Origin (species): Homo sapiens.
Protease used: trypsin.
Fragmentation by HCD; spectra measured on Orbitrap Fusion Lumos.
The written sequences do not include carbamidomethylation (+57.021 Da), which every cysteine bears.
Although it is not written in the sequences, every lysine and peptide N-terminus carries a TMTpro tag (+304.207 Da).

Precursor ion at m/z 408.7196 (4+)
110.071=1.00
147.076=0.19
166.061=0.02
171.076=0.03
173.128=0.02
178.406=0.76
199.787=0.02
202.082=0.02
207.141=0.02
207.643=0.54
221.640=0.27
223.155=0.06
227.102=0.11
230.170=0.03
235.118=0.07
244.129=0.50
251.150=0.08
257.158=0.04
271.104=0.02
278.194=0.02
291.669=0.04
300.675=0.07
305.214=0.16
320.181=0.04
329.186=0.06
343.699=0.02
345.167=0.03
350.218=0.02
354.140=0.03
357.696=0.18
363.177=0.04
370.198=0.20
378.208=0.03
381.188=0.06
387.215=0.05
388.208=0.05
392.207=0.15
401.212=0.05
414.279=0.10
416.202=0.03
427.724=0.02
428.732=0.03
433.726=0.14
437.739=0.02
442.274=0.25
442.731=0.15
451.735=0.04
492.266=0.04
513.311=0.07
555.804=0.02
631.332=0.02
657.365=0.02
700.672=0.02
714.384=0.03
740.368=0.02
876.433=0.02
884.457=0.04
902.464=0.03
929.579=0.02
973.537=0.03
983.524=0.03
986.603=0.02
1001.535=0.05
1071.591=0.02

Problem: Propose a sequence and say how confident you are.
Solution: HASGGSTVHIHPQ
ID confidence: 99%
Lower-ranked matches: -

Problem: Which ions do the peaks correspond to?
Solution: imm H at 110.071 | y(1) at 147.076 | int SGG at 202.082 | b(1) 2+ at 221.640 | int HI-CO at 223.155 | y(2)-NH3 at 227.102 | int HP at 235.118 | y(2) at 244.129 | int HI at 251.150 | b(2) 2+ at 257.158 | b(3)-H2O 2+ at 291.669 | b(3) 2+ at 300.675 | tag ion at 305.214 | b(4)-H2O 2+ at 320.181 | b(4) 2+ at 329.186 | int VHI at 350.218 | b(5) 2+ at 357.696 | y(3)-H2O at 363.177 | y(3) at 381.188 | int HIH at 388.208 | b(6)-H2O 2+ at 392.207 | b(6) 2+ at 401.212 | a(1) at 414.279 | b(1) at 442.274 | b(7)-H2O 2+ at 442.731 | b(7) 2+ at 451.735 | b(8)-H2O 2+ at 492.266 | b(2) at 513.311 | y(5) at 631.332 | b(4) at 657.365 | b(5) at 714.384 | b(7)-H2O at 884.457 | b(7) at 902.464 | a(8) at 973.537 | b(8)-H2O at 983.524 | b(8) at 1001.535

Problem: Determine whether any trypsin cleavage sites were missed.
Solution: None present.

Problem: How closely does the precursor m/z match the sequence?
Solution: The mass error is -0.5 ppm, as the calculated m/z is 408.7198.